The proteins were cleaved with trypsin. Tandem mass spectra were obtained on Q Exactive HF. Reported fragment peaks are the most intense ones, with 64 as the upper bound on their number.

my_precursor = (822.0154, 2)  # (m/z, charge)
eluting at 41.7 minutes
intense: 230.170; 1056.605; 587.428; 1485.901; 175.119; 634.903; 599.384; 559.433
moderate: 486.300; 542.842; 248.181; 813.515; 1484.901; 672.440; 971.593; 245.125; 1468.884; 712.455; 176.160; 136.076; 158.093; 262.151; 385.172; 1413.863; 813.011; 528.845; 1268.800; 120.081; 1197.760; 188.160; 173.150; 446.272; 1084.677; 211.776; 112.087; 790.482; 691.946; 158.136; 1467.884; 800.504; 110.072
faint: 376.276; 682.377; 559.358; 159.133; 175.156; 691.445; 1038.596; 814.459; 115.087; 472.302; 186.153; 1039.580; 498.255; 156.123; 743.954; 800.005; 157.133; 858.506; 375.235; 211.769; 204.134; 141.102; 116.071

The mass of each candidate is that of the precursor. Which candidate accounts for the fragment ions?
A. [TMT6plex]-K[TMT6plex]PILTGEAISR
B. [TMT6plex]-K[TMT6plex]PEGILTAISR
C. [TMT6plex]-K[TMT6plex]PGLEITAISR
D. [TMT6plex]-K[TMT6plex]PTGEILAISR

Select D ([TMT6plex]-K[TMT6plex]PTGEILAISR). Matched b and y fragment ions: 11 for A, 12 for B, 11 for C and 18 for D.

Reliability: confident
Matched peaks: 175.119 [y1+] | 262.151 [y2+] | 375.235 [y3+] | 446.272 [y4+] | 559.358 [y5+] | 672.440 [y6+] | 858.506 [y8+] | 1056.605 [y10+] | 587.428 [b1+] | 971.593 [b5+] | 486.300 [b5++] | 1084.677 [b6+] | 542.842 [b6++] | 1197.760 [b7+] | 599.384 [b7++] | 1268.800 [b8+] | 634.903 [b8++] | 691.445 [b9++] | 158.093 [y1-NH3+] | 245.125 [y2-NH3+] | 1038.596 [y10-H2O+] | 1039.580 [y10-NH3+] | 559.433 [a1+] | 813.011 [precursor-H2O++] | 385.172 [int(PTGE)] | 498.255 [int(PTGEI)] | 112.087 [imm R-NH3] | 230.170 [intact tag] | 691.946 [b9++ isotope] | 813.515 [precursor-H2O++ isotope]